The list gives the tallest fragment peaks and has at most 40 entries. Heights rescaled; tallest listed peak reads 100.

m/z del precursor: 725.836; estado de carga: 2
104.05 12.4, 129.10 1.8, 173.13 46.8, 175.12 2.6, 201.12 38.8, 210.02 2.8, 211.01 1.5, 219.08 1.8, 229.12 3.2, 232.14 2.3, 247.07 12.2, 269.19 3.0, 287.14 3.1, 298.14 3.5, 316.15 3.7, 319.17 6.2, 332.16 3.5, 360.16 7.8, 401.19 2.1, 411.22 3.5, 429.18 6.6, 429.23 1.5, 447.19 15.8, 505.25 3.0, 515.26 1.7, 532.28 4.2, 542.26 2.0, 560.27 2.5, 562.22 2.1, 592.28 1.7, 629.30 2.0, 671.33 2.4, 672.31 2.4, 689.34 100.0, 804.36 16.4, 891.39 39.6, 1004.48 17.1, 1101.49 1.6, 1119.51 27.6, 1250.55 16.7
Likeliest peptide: SLMDLSDPSWSGR
Assignment confidence: very high, 99%
Modifications: none; Calculated mass: 1449.6558 Da; Bonds covered: 11 of 12; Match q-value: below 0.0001; Protein match: Ferric iron-binding periplasmic protein HitA (hitA, Q9HVA8); Position in protein: 148-160; Taxon: Pseudomonas aeruginosa; Observed mass: 1449.657 Da; Order not fixed by the main ion series: S1-L2
Identified fragments: 104.05 -> imm(M), 173.13 -> a2, 175.12 -> y1, 201.12 -> b2, 219.08 -> internal MD-CO, 229.12 -> internal DL, 232.14 -> y2, 247.07 -> internal MD, 298.14 -> internal DLS-H2O, 316.15 -> internal DLS, 319.17 -> y3, 332.16 -> b3, 360.16 -> internal LMD, 429.18 -> b4-H2O, 447.19 -> b4, 505.25 -> y4, 532.28 -> a5, 542.26 -> b5-H2O, 560.27 -> b5, 592.28 -> y5, 629.30 -> b6-H2O, 671.33 -> y6-H2O, 672.31 -> y6-NH3, 689.34 -> y6, 804.36 -> y7, 891.39 -> y8, 1004.48 -> y9, 1101.49 -> y10-H2O, 1119.51 -> y10, 1250.55 -> y11

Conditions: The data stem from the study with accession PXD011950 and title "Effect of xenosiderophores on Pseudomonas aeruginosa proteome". The sample was obtained from Pseudomonas aeruginosa PAO1. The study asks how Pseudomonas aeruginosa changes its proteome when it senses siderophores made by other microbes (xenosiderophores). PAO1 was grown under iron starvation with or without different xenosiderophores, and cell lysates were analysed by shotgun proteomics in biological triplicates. The sample: strain: PAO1; material: cell lysate; medium: iron-starvation medium. Protease: trypsin. Instrument used: Q Exactive.